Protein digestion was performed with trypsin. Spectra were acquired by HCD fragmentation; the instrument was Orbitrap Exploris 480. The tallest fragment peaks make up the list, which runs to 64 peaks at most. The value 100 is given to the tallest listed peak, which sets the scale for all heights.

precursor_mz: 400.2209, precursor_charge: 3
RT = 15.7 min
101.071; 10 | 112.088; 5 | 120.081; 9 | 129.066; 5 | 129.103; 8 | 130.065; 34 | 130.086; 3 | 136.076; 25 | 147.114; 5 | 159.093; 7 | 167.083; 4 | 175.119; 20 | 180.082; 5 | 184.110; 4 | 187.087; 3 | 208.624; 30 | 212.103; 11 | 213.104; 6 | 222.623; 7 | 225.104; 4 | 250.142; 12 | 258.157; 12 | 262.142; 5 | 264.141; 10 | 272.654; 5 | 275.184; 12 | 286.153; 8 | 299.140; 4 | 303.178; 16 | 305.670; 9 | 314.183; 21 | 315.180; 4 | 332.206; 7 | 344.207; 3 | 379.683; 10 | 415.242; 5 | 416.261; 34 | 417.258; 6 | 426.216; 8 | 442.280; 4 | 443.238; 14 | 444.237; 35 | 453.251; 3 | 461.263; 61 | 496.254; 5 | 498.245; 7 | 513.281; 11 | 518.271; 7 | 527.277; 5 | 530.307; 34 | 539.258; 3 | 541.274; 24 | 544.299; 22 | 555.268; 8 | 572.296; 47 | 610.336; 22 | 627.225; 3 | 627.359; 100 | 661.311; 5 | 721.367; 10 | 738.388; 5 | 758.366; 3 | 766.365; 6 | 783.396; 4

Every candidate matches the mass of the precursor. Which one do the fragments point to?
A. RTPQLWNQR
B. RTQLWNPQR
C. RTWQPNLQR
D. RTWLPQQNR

C. Ion types: b and y; matched: 3 for A, 3 for B, 11 for C and 4 for D.

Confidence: 99%
Peak labels: 175.119 = y1+ | 303.178 = y2+ | 416.261 = y3+ | 530.307 = y4+ | 627.359 = y5+ | 314.183 = y5++ | 258.157 = b2+ | 444.237 = b3+ | 222.623 = b3++ | 572.296 = b4+ | 783.396 = b6+ | 286.153 = y2-NH3+ | 513.281 = y4-NH3+ | 610.336 = y5-NH3+ | 305.670 = y5-NH3++ | 738.388 = y6-NH3+ | 555.268 = b4-NH3+ | 766.365 = b6-NH3+ | 544.299 = a4+ | 184.110 = internal-PN-CO | 212.103 = internal-PN | 453.251 = internal-QPNL | 101.071 = immonium Q | 112.088 = immonium R-NH3 | 159.093 = immonium W